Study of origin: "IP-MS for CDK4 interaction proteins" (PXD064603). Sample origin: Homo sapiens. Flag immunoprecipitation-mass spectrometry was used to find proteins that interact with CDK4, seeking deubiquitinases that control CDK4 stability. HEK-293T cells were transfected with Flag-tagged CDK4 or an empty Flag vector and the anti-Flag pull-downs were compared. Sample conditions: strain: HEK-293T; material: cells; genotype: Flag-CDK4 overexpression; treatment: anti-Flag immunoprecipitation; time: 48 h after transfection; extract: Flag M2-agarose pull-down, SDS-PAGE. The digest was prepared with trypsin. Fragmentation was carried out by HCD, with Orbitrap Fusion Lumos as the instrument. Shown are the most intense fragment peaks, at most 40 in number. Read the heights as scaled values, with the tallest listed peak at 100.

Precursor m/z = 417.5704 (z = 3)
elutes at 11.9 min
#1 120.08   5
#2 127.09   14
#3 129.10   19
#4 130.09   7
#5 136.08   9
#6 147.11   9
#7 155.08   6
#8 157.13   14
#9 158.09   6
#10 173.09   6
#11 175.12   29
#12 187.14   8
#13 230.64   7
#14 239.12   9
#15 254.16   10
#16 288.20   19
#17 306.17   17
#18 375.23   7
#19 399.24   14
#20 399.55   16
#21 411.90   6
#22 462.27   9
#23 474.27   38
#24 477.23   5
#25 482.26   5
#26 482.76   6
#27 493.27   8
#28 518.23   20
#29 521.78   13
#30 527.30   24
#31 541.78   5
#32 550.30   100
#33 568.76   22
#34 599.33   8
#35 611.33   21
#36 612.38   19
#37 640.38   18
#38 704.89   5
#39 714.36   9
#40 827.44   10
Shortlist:
1) RLEQLHGELR	99%
Modified residues: none; Theoretical neutral mass: 1249.6891 Da; Error: +0.2 ppm; Intensity explained: 39%; Taxon: Homo sapiens; Observed mass: 1249.689 Da; Stretches of unproven order: R1-E3, G7-E8
Peak annotations:
#1 120.08   5 "?"
#2 127.09   14 "b2-17^2"
#3 129.10   19 "?"
#4 130.09   7 "?"
#5 136.08   9 "?"
#6 147.11   9 "?"
#7 155.08   6 "?"
#8 157.13   14 "?"
#9 158.09   6 "y1-17"
#10 173.09   6 "?"
#11 175.12   29 "y1"
#12 187.14   8 "?"
#13 230.64   7 "?"
#14 239.12   9 "?"
#15 254.16   10 "?"
#16 288.20   19 "y2"
#17 306.17   17 "y5^2"
#18 375.23   7 "?"
#19 399.24   14 "b3"
#20 399.55   16 "?"
#21 411.90   6 "p-17^3"
#22 462.27   9 "?"
#23 474.27   38 "y4"
#24 477.23   5 "?"
#25 482.26   5 "b8^2"
#26 482.76   6 "?"
#27 493.27   8 "?"
#28 518.23   20 "?"
#29 521.78   13 "?"
#30 527.30   24 "b4"
#31 541.78   5 "?"
#32 550.30   100 "?"
#33 568.76   22 "?"
#34 599.33   8 "?"
#35 611.33   21 "y5"
#36 612.38   19 "a5"
#37 640.38   18 "b5"
#38 704.89   5 "?"
#39 714.36   9 "?"
#40 827.44   10 "?"